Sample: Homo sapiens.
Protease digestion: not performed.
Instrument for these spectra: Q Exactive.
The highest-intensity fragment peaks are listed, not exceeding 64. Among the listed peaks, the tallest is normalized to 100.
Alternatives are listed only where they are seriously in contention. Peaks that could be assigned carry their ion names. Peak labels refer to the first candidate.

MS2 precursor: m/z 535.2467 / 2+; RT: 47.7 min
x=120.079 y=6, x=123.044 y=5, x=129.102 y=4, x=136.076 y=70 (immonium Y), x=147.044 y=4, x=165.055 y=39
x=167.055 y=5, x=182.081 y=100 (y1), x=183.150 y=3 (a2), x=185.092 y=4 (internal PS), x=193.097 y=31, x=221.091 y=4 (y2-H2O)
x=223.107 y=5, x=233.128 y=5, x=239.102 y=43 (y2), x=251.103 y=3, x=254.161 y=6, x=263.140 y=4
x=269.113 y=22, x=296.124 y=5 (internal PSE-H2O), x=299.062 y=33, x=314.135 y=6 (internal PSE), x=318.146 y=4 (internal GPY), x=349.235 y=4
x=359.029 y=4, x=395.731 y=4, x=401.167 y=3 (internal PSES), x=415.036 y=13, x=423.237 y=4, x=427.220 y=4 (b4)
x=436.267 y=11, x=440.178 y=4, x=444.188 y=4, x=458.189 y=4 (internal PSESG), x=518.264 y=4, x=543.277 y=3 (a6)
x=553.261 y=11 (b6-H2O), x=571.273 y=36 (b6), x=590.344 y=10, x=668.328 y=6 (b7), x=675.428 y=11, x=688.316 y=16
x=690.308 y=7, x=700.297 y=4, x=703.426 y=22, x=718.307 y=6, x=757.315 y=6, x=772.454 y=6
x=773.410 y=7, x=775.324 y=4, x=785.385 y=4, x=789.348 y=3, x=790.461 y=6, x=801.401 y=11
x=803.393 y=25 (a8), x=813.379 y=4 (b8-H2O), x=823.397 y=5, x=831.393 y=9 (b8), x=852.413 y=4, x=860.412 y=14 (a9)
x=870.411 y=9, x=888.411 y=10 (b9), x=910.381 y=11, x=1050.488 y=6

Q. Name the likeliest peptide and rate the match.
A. LPSESGPYGY, 0.95

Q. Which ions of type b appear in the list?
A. b4, b6, b7, b8 and b9.

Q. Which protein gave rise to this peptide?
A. Transcription factor Jun (JUN, P05412), residues 19 to 28.

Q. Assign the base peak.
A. m/z 182.081: y1, the last residue (Y), charge 1+.